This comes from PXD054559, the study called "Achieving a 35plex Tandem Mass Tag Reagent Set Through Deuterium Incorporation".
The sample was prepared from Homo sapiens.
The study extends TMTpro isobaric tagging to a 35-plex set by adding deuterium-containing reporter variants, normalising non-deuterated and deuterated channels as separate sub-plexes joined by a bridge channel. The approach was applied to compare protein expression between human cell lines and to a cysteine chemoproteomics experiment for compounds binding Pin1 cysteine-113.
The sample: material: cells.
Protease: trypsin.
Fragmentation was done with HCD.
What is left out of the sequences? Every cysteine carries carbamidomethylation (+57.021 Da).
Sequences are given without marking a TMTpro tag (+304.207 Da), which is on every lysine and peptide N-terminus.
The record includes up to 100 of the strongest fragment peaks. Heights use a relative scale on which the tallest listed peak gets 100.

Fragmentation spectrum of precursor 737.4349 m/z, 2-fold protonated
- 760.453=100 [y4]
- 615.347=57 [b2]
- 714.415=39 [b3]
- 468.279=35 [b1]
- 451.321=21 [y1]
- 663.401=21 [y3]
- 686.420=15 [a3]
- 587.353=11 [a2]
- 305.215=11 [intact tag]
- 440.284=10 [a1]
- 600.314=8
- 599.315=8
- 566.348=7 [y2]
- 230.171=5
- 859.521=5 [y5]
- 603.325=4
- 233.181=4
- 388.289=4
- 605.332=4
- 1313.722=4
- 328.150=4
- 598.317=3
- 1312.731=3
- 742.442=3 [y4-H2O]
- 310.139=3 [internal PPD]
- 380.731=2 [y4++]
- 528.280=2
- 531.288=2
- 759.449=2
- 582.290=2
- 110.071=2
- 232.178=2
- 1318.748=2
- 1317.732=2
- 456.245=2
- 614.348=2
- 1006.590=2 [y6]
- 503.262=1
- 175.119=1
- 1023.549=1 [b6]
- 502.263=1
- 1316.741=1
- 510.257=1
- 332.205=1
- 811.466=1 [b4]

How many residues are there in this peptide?
A total of 7 residues.

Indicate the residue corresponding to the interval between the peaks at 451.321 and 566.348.
Gap 115.027: aspartate (D), residue mass 115.027.

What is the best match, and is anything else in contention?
{"YFVPPDK": 0.99}